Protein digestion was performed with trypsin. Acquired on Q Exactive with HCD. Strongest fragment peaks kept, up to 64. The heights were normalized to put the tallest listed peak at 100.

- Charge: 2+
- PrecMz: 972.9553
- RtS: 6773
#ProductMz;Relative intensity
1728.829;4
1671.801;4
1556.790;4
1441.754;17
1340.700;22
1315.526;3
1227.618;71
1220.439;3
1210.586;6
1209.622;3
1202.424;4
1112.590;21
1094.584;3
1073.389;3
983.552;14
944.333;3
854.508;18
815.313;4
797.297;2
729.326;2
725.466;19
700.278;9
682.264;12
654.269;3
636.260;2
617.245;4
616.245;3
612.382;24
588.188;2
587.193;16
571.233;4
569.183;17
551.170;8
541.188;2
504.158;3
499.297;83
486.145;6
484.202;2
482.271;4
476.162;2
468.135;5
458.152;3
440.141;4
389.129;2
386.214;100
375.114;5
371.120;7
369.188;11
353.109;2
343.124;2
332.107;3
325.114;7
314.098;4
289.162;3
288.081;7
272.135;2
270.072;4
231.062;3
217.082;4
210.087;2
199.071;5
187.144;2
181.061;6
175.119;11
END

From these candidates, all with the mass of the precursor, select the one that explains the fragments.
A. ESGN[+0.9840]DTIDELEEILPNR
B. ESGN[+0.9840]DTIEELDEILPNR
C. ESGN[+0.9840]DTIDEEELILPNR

The answer is C. b and y ions matched in the spectrum: 16 for A, 14 for B and 19 for C.

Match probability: 0.99
Identified fragments: 175.119 [y1]; 199.071 [b2-H2O]; 217.082 [b2]; 231.062 [N[+0.9840]D internal]; 272.135 [y2-NH3]; 288.081 [GN[+0.9840]D internal]; 289.162 [y2]; 314.098 [N[+0.9840]DT-H2O internal]; 332.107 [N[+0.9840]DT internal]; 369.188 [y3-NH3]; 371.120 [b4-H2O]; 375.114 [SGN[+0.9840]D internal]; 386.214 [y3]; 389.129 [b4]; 476.162 [a5]; 482.271 [y4-NH3]; 486.145 [b5-H2O]; 499.297 [y4]; 504.158 [b5]; 587.193 [b6-H2O]; 612.382 [y5]; 700.278 [b7-H2O]; 725.466 [y6]; 815.313 [b8-H2O]; 854.508 [y7]; 983.552 [y8]; 1073.389 [b10-H2O]; 1094.584 [y9-H2O]; 1112.590 [y9]; 1202.424 [b11-H2O]; 1210.586 [y10-NH3]; 1220.439 [b11]; 1227.618 [y10]; 1315.526 [b12-H2O]; 1340.700 [y11]; 1441.754 [y12]; 1556.790 [y13]; 1671.801 [y14]; 1728.829 [y15]